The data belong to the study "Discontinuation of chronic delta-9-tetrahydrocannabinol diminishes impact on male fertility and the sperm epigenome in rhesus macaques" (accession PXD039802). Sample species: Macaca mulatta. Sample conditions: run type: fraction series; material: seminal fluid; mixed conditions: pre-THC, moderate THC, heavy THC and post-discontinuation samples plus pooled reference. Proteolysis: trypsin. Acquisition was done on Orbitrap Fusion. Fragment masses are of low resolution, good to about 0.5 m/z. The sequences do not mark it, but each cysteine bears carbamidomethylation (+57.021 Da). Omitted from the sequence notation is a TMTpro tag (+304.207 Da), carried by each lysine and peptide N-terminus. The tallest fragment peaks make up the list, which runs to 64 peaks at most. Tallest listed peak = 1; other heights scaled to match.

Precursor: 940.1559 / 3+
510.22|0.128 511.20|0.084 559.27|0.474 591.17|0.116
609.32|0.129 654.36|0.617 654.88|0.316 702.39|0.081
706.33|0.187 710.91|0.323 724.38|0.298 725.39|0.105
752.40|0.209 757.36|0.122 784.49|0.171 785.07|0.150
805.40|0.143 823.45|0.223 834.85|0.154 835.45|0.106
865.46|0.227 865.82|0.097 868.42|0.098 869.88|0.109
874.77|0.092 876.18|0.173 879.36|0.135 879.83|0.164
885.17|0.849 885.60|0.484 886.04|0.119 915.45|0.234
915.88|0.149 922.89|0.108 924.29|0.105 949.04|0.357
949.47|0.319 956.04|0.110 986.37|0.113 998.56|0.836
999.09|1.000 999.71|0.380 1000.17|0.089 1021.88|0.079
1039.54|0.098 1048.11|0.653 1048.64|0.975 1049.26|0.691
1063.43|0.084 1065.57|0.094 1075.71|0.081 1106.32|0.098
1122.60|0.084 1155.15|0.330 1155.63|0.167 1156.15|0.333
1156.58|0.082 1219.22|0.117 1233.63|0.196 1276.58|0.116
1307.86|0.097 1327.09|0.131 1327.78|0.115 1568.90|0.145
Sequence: DGFQLSLGNALFTDLVVDVQDTF
ID confidence: 0.90
PTMs: only the fixed ones
Elemental formula: C122[13C]7H197N27[15N]2O41
Calculated mass: 2817.4397 Da
Mass error: +2.2 ppm
Cleavages seen: 16 of 22
Measured neutral mass: 2817.446 Da
Termini: one end was not made by the enzyme
Residues the ladder does not order: D1-Q4, S6-L7, N9-A10, D14-L15
Ion assignments:
y4 510.22
y5 609.32
y6-18 706.33
b11^2+ 710.91
y6 724.38
y6 M+1 725.39
b4 752.40
b12^2+ 784.49
y7-18 805.40
y7 823.45
b13^2+ 834.85
b5 865.46
b15^2+ 949.04
b16^2+ 998.56
b17^2+ 1048.11
b7 1065.57
b8 1122.60
b19^2+ 1155.15
b20^2+ 1219.22
b21^2+ 1276.58
b10 1307.86
b22^2+ 1327.09